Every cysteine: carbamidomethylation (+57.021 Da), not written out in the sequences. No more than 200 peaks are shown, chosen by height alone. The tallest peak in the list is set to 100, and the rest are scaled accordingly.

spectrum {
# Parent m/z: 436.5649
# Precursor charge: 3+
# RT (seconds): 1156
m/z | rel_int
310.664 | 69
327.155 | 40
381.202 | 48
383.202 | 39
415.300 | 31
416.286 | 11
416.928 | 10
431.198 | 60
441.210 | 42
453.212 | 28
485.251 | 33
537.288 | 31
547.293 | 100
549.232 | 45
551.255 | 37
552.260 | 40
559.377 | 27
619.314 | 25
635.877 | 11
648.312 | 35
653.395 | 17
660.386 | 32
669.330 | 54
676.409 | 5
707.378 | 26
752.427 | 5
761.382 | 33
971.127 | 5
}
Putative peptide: GAGHEVPLFQPR [highly likely, 90%]
Chemical formula: C59H90N18O16; Calculated monoisotopic mass: 1306.6782 Da; Precursor error: -4.1 ppm; Backbone bonds with an ion: 3 of 11; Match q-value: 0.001; Residues whose order the peaks leave open: G1-V6, F9-R12
Fragment matches: 547.293 = y4, 660.386 = y5, 551.255 = b6, 648.312 = b7, 761.382 = b8, 381.202 = b8^2, 383.202 = y3-17

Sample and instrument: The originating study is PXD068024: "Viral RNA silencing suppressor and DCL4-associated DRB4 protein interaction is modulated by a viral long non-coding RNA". Sample source (organism): Nicotiana benthamiana. The sample: material: leaf; treatment: TurboID-EYFP-p14 (bait); extract: streptavidin enrichment of biotinylated proteins; dose: 200 µM biotin; time: 40 h post-infiltration plus 6 h biotin; method: timsTOF Pro 2, DDA. Protease used: trypsin.